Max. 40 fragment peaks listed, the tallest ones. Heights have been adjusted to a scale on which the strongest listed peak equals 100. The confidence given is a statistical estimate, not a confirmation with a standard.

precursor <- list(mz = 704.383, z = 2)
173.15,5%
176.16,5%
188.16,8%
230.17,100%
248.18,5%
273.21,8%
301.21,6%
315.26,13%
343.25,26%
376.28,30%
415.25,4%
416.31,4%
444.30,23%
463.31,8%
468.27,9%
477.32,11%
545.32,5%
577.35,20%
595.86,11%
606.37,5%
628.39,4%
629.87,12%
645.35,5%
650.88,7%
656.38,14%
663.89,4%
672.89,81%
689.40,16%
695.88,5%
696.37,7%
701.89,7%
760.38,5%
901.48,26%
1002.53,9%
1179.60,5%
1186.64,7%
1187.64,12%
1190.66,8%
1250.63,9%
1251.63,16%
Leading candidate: [TMT6plex]-ANTENWSK[TMT6plex], probability 0.90
PTMs: a TMT 6/10/11-plex tag on the N-terminus and a TMT 6/10/11-plex tag on K8 | Calculated mass: 1406.7560 Da | Bond coverage: 4 of 7 | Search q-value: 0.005 | Neutral mass: 1406.751 Da | Residues the ladder does not order: T3-W6
Explained peaks: cleaved tag 230.17; a1 273.21; b1 301.21; y1 376.28; b2 415.25; y2 463.31; precursor-17(2+) 695.88; precursor-17(2+) M+1 696.37

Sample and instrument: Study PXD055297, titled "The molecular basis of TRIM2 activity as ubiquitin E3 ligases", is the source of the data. The study's record names Homo sapiens and Mus musculus. The sample: method: TMT isobaric labelling, high pH reversed-phase fractionation, nanoLC-MS/MS DDA; fraction: fraction 11. The proteins had been digested by trypsin. Peptides were fragmented with HCD.